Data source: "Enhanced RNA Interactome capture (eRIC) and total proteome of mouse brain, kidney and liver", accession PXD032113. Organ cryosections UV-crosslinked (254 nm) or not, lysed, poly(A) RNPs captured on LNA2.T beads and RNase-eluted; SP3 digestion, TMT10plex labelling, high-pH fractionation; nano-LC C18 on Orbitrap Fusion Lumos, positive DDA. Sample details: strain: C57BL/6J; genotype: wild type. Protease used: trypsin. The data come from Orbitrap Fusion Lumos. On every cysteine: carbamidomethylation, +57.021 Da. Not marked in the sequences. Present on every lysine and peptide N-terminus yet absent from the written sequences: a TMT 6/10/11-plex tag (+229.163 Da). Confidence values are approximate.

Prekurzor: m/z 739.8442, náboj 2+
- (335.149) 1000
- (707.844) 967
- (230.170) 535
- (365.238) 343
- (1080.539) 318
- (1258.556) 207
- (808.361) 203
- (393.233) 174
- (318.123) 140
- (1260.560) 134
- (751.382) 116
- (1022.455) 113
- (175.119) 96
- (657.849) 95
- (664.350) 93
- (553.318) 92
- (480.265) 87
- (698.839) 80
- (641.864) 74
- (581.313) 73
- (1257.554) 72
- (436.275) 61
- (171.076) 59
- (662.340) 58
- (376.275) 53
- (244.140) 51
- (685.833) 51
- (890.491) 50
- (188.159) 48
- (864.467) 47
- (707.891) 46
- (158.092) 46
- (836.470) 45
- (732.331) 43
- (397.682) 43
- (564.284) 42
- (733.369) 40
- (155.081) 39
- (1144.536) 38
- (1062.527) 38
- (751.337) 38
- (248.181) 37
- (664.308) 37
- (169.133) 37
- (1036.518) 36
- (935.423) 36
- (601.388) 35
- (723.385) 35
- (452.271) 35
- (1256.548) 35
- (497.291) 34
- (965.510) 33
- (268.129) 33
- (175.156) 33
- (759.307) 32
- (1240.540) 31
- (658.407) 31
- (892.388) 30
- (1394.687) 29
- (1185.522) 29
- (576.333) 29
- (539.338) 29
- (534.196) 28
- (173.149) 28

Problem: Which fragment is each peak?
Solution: 175.119: y_1+ +R; 335.149: y_2+ +C; 664.308: y_5+ +ITD; 751.337: y_6+ +S; 393.233: b_1+ +Y; 480.265: b_2+ +S; 581.313: b_3+ +T; 1144.536: b_8+; 158.092: y_1-NH3+; 318.123: y_2-NH3+; 534.196: y_4-NH3+; 935.423: y_8-CH4SO+; 1022.455: y_9-CH4SO+; 664.350: b_4-CH4SO+; 751.382: b_5-CH4SO+; 864.467: b_6-CH4SO+; 965.510: b_7-CH4SO+; 1080.539: b_8-CH4SO+; 365.238: a_1+; 452.271: a_2+; 553.318: a_3+; 707.844: precursor-CH4SO++; 230.170: intact tag

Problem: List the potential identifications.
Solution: YSTM[Oxidation]SITDCR
Assignment confidence: near certain

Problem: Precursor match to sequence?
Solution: The expected m/z is 739.8445, making the error -0.4 ppm.

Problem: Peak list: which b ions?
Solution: b1, b2, b3 and b8.